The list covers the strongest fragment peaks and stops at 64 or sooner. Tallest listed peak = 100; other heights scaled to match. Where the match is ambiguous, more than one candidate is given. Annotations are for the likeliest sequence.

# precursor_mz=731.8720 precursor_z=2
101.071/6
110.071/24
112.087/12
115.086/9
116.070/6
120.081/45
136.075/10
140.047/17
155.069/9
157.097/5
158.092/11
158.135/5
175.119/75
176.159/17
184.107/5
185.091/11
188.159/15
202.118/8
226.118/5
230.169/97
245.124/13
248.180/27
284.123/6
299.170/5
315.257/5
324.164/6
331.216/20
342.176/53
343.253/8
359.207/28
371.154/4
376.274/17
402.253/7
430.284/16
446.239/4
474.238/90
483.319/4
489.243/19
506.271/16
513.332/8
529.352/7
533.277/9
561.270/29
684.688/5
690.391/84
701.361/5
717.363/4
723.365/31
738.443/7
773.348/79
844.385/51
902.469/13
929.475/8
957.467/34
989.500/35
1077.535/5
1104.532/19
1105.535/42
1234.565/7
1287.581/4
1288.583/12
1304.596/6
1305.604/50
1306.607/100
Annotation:
112.09	R-NH3 immonium
120.08	F immonium
157.10	int. SP-CO
158.09	y1-NH3
175.12	y1
185.09	int. SP
230.17	cleaved tag
245.12	y2-NH3
284.12	int. PDA
331.22	a1
342.18	y3-NH3
359.21	b1
371.15	int. SPDA
446.24	a2
474.24	b2
489.24	y4-NH3
506.27	y4
533.28	a3
561.27	b3
690.39	y6
773.35	b5
844.39	b6
902.47	y8
929.48	a7
957.47	b7
989.50	y9
1104.53	b8
Possible peptides:
#1 (tmt)-EDSPDAIFPSR	firm
Formula: C61[13C]4H100N15[15N]O22 | Theoretical neutral mass: 1461.7303 Da | Error: -0.6 ppm | Intensity explained: 62% | Cleavages seen: 8 of 10 | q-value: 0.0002 | Organism: Nematostella vectensis | Neutral mass: 1461.729 Da | Stretches of unproven order: P4-D5, P9-S10

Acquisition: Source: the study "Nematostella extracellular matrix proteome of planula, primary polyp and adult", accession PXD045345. Taxonomy: Nematostella vectensis. The sample: material: decellularized mesoglea (extracellular matrix). The proteins were cleaved with trypsin. Measured on Q Exactive.